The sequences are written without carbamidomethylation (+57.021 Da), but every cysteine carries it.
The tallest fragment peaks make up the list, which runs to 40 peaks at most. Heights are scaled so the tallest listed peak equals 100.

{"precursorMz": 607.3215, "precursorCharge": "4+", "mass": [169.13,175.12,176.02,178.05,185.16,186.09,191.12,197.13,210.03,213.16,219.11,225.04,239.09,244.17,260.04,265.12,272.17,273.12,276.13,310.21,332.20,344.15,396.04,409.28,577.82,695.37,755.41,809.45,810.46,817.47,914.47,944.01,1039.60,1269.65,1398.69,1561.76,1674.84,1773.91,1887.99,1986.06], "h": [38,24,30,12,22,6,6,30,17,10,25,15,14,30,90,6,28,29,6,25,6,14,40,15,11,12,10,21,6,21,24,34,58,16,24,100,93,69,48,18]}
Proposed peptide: SGQAPVLVIYEDS[+27.9949]KRPSGIPER
Est. probability: 80%
Other contenders: none of these (confidence 20%)
Labelled peaks:
169.13 → int(PV-CO)
175.12 → y1
185.16 → int(VL-CO)
186.09 → int(GQ)
197.13 → int(PV)
213.16 → int(VL)
273.12 → b3
310.21 → int(PVL)
344.15 → b4
409.28 → int(PVLV)
577.82 → y10^2
755.41 → y7
944.01 → y16^2
1039.60 → y9
1269.65 → y11
1398.69 → y12
1561.76 → y13
1674.84 → y14
1773.91 → y15
1986.06 → y17

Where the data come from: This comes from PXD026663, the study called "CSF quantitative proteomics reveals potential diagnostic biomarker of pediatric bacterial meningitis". Organism of origin: Homo sapiens. Conditions of this sample: material: cerebrospinal fluid. Protein digestion was performed with trypsin. The spectra were recorded on Q Exactive. Fragment peaks have been charge-reduced to 1+ wherever their charge could be determined.